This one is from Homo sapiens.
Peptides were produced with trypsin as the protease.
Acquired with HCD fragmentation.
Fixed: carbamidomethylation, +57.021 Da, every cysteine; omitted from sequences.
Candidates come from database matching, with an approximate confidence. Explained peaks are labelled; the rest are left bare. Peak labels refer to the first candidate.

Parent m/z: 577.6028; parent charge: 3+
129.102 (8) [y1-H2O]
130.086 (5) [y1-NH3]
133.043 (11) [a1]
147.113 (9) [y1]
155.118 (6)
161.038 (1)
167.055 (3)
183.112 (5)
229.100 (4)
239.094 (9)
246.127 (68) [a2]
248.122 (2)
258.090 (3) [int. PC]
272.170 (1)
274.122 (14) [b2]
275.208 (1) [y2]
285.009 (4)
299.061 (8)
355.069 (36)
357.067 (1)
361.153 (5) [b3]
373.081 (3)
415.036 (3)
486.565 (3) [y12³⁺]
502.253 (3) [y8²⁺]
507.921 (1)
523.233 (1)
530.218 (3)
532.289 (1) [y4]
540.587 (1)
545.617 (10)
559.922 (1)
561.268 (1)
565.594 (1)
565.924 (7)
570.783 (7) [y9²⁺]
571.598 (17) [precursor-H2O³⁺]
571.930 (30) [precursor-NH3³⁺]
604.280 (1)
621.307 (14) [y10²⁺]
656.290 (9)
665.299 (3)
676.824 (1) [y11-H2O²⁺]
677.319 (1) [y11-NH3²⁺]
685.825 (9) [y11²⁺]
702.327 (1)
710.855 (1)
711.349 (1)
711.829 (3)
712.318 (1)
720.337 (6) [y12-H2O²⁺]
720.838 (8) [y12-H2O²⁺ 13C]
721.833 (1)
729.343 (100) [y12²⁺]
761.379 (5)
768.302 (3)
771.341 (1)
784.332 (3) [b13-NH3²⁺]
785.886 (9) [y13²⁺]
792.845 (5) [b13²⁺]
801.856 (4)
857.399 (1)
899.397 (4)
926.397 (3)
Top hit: CLSETHGEREPCKK 0.99
PTMs: only the fixed ones | Error: -0.6 ppm | Source protein: E3 SUMO-protein ligase CBX4 (CBX4, O00257) | Residues: 413-426 | Measured neutral mass: 1729.787 Da